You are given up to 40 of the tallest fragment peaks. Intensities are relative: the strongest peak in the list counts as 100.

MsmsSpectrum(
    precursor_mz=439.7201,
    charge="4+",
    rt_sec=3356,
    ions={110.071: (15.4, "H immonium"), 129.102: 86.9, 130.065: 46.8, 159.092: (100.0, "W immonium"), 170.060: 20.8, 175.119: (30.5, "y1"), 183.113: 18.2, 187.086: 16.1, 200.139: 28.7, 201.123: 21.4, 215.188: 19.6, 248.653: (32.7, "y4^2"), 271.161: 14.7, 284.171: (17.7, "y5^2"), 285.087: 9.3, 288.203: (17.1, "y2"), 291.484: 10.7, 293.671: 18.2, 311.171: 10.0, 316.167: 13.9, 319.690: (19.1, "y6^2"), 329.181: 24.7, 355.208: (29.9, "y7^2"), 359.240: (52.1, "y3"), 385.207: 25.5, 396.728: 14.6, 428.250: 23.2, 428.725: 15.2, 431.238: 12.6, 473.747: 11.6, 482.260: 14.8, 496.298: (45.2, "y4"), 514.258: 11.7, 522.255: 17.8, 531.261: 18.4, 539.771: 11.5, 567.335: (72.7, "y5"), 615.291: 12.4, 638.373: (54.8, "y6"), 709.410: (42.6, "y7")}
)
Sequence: SKEVWDGNMAAAHALR (confidence 0.98)
Chemical formula: C75H118N24O23S | Monoisotopic mass: 1754.8522 Da | Mass error: -0.5 ppm | Explained intensity: 49% | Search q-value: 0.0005 | Protein: Pyruvate synthase subunit PorA (NAMH_0242, B9L7Q8) | Position in protein: 9-24 | Residues whose order the peaks leave open: S1-M9

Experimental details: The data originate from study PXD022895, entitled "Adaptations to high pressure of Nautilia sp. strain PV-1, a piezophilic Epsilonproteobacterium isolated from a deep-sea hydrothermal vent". The sample originates from Nautilia sp. PV-1. Experimental condition: strain: PV-1; material: cells; genome: NZ_CP026530. Digested with trypsin. Instrument used: Q Exactive HF.